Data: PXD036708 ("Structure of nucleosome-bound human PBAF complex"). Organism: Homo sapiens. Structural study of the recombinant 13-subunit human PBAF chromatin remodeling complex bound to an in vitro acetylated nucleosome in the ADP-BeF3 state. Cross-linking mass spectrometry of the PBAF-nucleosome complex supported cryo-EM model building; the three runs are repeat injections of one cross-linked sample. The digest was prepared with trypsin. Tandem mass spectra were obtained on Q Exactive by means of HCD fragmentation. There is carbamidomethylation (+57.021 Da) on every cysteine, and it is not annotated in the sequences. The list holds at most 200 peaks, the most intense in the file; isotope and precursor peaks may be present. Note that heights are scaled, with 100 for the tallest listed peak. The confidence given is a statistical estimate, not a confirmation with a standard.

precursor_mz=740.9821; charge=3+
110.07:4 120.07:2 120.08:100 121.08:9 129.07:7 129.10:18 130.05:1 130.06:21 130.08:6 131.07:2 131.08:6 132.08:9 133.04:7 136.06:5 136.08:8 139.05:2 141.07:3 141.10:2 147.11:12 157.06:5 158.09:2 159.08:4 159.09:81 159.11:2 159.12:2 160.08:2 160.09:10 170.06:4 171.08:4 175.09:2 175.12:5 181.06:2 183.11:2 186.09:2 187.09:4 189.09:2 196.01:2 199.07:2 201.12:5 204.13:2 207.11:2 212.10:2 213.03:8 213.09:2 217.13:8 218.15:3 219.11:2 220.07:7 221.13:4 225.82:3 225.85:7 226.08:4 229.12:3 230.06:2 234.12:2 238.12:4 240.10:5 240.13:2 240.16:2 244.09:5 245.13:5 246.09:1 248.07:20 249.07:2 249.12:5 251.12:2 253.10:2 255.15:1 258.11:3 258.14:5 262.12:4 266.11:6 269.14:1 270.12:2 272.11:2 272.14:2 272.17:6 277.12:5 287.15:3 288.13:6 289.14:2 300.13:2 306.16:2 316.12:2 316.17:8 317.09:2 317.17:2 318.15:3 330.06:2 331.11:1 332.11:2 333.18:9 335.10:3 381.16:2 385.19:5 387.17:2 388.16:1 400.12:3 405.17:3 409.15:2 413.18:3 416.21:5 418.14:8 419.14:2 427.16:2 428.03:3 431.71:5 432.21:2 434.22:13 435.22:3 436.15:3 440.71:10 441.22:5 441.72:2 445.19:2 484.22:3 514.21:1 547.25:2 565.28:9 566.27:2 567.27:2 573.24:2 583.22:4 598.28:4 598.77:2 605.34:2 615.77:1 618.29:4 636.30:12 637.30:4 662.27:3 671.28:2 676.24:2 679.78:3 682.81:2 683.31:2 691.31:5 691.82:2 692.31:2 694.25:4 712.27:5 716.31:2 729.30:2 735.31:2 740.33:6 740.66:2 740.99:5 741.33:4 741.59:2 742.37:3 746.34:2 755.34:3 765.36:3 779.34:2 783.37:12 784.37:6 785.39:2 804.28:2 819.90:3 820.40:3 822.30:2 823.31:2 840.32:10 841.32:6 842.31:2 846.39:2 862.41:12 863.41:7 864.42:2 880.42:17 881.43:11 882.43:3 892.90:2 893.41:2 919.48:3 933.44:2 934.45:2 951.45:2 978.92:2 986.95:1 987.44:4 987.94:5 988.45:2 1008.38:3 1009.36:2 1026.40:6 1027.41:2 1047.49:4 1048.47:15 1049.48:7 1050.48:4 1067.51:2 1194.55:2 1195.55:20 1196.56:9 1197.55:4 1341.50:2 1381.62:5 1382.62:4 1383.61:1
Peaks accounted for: y1+ = 147.11 | y3+ = 333.18 | y4+ = 434.22 | y6+ = 636.30 | y7+ = 783.37 | y8+ = 880.42 | y8++ = 440.71 | y9+ = 951.45 | y10+ = 1048.47 | y11+ = 1195.55 | y11++ = 598.28 | y12+ = 1381.62 | y12++ = 691.31 | y13++ = 755.34 | y15++ = 893.41 | y17++ = 987.44 | b2+ = 248.07 | b3+ = 335.10 | b4+ = 436.15 | b5+ = 583.22 | b6+ = 712.27 | b7+ = 840.32 | b8+ = 1026.40 | b11+ = 1341.50 | y1-H2O+ = 129.10 | y1-NH3+ = 130.08 | y2-H2O+ = 258.14 | y4-H2O+ = 416.21 | y5-H2O+ = 547.25 | y6-H2O+ = 618.29 | y7-H2O+ = 765.36 | y8-H2O+ = 862.41 | y8-H2O++ = 431.71 | y9-H2O+ = 933.44 | y12-NH3++ = 682.81 | y13-H2O++ = 746.34 | y17-NH3++ = 978.92 | b2-H2O+ = 230.06 | b3-H2O+ = 317.09 | b4-H2O+ = 418.14 | b6-H2O+ = 694.25 | b7-H2O+ = 822.30 | b8-H2O+ = 1008.38 | b8-NH3+ = 1009.36 | a2+ = 220.07 | precursor-NH3+++ = 735.31 | internal TG-CO = 131.08 | internal TG-H2O = 141.07 | internal TG = 159.08 | internal ST-H2O = 171.08 | internal ST = 189.09 | internal PF-CO = 217.13 | internal FA = 219.11 | internal TF-CO = 221.13 | internal EQ-H2O = 240.10 | internal PF = 245.13 | internal TF = 249.12 | internal EQ = 258.11 | internal N[-17.0265]AP = 266.11 | internal FE = 277.12 | internal APF = 316.17 | internal FEQ-H2O = 387.17 | internal FEQ = 405.17 | internal FN[-17.0265]AP = 413.18 | Imm-F = 120.08 | Imm-C(cam) = 133.04 | Imm-W = 159.09 | Imm-F 13C = 121.08 | b2+ 13C = 249.07 | internal APF 13C = 317.17 | y4+ 13C = 435.22 | y8++ 13C = 441.22 | y8++ 13C2 = 441.72 | y6+ 13C = 637.30 | y12-NH3++ 13C = 683.31 | y12++ 13C = 691.82 | b7-H2O+ 13C = 823.31 | b7+ 13C = 841.32 | y8-H2O+ 13C = 863.41 | y8-H2O+ 13C2 = 864.42 | y8+ 13C = 881.43 | y8+ 13C2 = 882.43 | y9-H2O+ 13C = 934.45 | y17++ 13C = 987.94 | y17++ 13C2 = 988.45 | b8+ 13C = 1027.41 | y10+ 13C = 1049.48 | y10+ 13C2 = 1050.48 | y11+ 13C = 1196.56 | y12+ 13C = 1382.62
Sequences that fit:
* SCSTFEQWFN[-17.0265]APFAMTGEK	75%
* something unlisted	25%
Neutral mass: 2219.924 Da